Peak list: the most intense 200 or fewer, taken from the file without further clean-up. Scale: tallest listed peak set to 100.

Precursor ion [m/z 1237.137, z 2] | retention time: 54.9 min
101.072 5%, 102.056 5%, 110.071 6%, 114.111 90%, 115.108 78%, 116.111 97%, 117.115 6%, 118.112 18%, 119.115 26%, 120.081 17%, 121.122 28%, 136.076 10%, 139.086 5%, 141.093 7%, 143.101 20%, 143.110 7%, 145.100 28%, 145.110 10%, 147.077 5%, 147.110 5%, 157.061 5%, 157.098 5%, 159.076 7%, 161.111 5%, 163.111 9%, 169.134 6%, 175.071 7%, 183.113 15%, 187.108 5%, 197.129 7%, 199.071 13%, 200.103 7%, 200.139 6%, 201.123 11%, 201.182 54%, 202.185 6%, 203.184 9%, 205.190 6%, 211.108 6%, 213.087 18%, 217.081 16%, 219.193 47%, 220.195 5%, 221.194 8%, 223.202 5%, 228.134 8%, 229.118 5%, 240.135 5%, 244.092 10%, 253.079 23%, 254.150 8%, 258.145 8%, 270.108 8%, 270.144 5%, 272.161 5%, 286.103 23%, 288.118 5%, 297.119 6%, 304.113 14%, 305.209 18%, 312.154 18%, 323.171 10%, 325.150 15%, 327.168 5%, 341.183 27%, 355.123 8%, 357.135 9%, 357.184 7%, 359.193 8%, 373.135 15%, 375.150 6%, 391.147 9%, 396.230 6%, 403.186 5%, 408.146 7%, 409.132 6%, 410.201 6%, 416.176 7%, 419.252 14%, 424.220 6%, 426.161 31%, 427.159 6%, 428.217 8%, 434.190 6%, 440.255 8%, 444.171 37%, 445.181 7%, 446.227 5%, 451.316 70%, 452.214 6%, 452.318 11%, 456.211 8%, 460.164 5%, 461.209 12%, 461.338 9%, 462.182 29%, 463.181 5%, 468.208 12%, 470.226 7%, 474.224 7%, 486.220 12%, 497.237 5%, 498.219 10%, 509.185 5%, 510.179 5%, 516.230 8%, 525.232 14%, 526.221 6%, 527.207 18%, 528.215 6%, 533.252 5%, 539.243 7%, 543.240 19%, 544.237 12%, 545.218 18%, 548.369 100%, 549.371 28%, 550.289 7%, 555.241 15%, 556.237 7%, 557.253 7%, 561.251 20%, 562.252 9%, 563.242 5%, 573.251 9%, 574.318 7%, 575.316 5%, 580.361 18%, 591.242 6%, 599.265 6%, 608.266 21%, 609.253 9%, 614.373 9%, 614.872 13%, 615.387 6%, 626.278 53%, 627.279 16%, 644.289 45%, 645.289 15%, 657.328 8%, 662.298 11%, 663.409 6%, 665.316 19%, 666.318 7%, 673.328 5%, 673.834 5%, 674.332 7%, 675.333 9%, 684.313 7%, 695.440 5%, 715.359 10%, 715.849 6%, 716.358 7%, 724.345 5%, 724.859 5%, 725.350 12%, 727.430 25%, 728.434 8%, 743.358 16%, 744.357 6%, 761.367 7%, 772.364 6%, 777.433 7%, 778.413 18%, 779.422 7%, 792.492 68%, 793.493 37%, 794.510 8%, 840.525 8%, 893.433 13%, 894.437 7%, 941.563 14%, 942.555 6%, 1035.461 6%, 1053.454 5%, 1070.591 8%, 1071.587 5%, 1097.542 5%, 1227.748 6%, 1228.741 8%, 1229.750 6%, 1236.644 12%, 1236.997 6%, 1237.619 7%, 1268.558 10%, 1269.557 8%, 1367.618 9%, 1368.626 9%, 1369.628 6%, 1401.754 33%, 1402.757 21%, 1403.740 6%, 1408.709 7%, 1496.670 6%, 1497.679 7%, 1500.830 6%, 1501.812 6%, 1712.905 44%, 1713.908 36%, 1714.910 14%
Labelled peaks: 451.316: y1 +K(+304.21); 580.361: y2 +E; 727.430: y3 +F; 941.563: y5 +TL; 1070.591: y6 +E; 1401.754: y9 +PSF; 1500.830: y10 +V; 1712.905: y12 +PD; 175.071: b2 +SS; 304.113: b3 +E; 391.147: b4 +S; 462.182: b5 +A; 561.251: b6 +V; 662.298: b7 +T; 761.367: b8 +V; 157.061: b2-H2O; 286.103: b3-H2O; 373.135: b4-H2O; 444.171: b5-H2O; 543.240: b6-H2O; 644.289: b7-H2O; 743.358: b8-H2O; 147.077: a2; 434.190: a5; 240.135: internal SAV-H2O; 254.150: internal AVT-H2O; 258.145: internal SAV; 270.108: internal ESA-H2O; 272.161: internal AVT; 288.118: internal ESA; 312.154: internal VPD; 359.193: internal SAVT; 375.150: internal SESA; 562.252: internal PSFET; 675.333: internal PSFETL; 102.056: immonium E; 114.111: reporter ion; 115.108: reporter ion; 116.111: reporter ion; 117.115: reporter ion; 118.112: reporter ion; 119.115: reporter ion; 121.122: reporter ion; 452.318: y1 13C; 645.289: b7-H2O 13C; 728.434: y3 13C; 744.357: b8-H2O 13C; 1071.587: y6 13C; 1402.757: y9 13C; 1713.908: y12 13C; 1714.910: y12 13C2
Sequences that fit:
* SSESAVTVPDVPSFETLFEK(+304.21) | very strong, 99%
PTMs: an iTRAQ 8-plex tag on K20; Calculated mass: 2472.2579 Da; Intensity explained: 39%; Backbone bonds with an ion: 14 of 19; Residues the ladder does not order: P9-D10, P12-F14, T16-L17

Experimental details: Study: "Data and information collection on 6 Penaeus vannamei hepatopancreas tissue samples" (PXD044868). Origin (species): Penaeus vannamei. Recorded for this sample: material: hepatopancreas; treatment: white spot syndrome virus infection; time: 12 h post infection. Digestion enzyme: trypsin. Analysis was carried out on Q Exactive HF.